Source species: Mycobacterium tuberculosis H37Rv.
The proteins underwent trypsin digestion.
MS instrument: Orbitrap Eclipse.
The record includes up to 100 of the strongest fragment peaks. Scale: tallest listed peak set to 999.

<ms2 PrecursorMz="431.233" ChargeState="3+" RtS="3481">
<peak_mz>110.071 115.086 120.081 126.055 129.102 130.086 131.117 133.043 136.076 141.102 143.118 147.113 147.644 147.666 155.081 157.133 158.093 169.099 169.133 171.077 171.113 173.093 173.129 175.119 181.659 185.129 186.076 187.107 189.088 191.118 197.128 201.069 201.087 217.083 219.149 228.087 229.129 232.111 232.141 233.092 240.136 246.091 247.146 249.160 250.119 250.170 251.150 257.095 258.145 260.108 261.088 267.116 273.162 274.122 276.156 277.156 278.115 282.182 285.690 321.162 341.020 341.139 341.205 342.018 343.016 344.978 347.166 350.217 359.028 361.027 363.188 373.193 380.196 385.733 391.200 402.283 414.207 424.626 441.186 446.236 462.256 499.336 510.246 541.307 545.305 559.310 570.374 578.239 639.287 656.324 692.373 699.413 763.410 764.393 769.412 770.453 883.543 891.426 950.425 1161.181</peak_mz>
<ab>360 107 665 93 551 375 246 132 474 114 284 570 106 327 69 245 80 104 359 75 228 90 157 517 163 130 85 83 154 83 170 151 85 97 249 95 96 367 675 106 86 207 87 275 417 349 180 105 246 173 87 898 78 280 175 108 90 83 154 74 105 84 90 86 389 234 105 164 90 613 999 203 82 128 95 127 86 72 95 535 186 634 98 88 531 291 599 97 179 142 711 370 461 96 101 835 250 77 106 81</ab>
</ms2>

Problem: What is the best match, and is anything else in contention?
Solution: {"MNYLAEAPVKR": "confident, 99%"}

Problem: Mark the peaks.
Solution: Imm-Y (136.076), y1-NH3+ (158.093), y1+ (175.119), b2+ (246.091), y4++ (250.170), y5++ (285.690), y6-H2O++ (341.205), y6++ (350.217), y7++ (385.733), internal-NYL (391.200), y3+ (402.283), y4+ (499.336), y5+ (570.374), y6+ (699.413), y7+ (770.453), y8+ (883.543)
Likely interfering peptide: VAFVVDGR (2+), giving b2+ (171.113), y2+ (232.141), y3+ (347.166), y4+ (446.236), y5+ (545.305), y6+ (692.373), y7+ (763.410)